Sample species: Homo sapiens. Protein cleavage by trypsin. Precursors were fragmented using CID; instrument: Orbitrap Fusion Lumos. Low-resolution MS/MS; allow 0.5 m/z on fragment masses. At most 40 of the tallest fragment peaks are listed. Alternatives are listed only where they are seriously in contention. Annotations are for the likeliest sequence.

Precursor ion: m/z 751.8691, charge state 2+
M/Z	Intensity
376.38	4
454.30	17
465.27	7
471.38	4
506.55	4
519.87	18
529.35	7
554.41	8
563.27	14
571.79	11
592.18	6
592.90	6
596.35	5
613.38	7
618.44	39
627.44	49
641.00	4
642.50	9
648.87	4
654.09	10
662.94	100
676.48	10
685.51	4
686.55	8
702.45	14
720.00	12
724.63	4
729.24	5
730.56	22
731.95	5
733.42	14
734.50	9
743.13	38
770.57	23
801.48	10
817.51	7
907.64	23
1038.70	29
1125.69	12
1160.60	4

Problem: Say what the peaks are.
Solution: y4 465.27 | y5 +M 596.35 | y6 +H 733.42 | y10 1160.60 | b3 +(+229.16)-LGE 529.35 | b4 +I 642.50 | b5 +Q 770.57 | b6 +H 907.64 | b6++ 454.30 | b7 +M 1038.70 | b7++ 519.87 | b8 +S 1125.69 | b9++ +Q 627.44 | b10++ +A 662.94 | y10-H2O++ 571.79 | b9-H2O++ 618.44 | precursor-H2O++ 743.13

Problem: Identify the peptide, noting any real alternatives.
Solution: (+229.16)-LGEIQHMSQAC(+57.02) - 99%

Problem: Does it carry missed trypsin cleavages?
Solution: Missed cleavages: none.

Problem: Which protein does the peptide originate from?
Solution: Cip1-interacting zinc finger protein (CIZ1, Q9ULV3), residues 621 to 631.

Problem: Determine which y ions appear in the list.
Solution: y4, y5, y6 and y10.

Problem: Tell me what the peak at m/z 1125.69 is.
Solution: The peak at m/z 1125.69 is the ion b8, which here means the first 8 residues (LGEIQHMS), charge 1+.